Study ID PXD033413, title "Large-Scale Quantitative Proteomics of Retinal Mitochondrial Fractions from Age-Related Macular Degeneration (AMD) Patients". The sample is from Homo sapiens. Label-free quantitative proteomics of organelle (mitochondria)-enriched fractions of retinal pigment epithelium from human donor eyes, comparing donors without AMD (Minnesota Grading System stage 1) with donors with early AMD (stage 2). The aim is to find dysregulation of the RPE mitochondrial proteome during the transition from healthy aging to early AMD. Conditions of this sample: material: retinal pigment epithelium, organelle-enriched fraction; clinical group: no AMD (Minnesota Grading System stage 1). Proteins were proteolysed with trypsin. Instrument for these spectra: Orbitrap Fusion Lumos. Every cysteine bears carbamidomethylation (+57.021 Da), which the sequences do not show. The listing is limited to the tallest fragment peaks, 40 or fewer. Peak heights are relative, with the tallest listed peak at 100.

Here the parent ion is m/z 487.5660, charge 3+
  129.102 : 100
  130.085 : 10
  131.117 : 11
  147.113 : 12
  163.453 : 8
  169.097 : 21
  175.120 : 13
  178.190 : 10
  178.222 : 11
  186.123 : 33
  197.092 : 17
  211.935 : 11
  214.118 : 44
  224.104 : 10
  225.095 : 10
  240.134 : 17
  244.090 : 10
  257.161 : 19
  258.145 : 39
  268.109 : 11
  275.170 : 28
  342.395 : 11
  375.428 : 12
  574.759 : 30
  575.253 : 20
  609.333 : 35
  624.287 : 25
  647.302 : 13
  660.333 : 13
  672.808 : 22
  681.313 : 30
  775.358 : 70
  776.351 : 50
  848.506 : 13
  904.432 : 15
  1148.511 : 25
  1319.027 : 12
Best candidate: VNVDEKEEQDQK
Match confidence: 99%
Not ruled out: n/a
Mods: none | Molecular formula: C59H97N17O26 | Theoretical neutral mass: 1459.6791 Da | Mass error: -2.0 ppm | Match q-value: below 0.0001 | Protein match: Neurobeachin-like protein 1 (NBEAL1, Q6ZS30) | Protein positions: 1874-1885 | Taxon: Homo sapiens | Residues whose order the peaks leave open: D4-E5, E8-D10
Fragment matches: y1-H2O 129.102, y1-NH3 130.085, y1 147.113, a2 186.123, b2-NH3 197.092, b2 214.118, y2-H2O 257.161, y2-NH3 258.145, y2 275.170, y9 2+ 574.759, y10 2+ 624.287, y5 647.302, y11-NH3 2+ 672.808, y11 2+ 681.313, y6 776.351, y7 904.432, y9 1148.511